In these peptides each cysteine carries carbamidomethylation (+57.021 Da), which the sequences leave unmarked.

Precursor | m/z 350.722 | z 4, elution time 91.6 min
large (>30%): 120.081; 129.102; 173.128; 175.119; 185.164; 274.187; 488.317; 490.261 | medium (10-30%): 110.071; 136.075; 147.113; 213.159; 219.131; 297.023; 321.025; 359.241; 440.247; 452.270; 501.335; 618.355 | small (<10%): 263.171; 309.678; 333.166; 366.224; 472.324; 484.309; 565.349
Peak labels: 175.12 [y1 +R], 274.19 [y2 +V], 490.26 [y4 +TD], 618.36 [y5 +K], 309.68 [y5(2+)], 366.22 [y6(2+) +L], 440.25 [b4-NH3]
Candidate: KTLNIVLKTDVR
Confidence: 0.90
Bonds covered: 5 of 11
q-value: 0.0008
Observed mass: 1398.859 Da
Residues whose order the peaks leave open: K1-V6, T9-D10

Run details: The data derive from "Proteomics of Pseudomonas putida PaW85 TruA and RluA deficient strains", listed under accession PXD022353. The sample derives from Pseudomonas putida KT2440. Conditions of this sample: strain: PaW85 (KT2440 isogenic); material: whole cells; genotype: truA deletion; medium: M9 glucose + casamino acids; time: mid-log phase. Digestion enzyme: trypsin. Recorded on LTQ Orbitrap XL.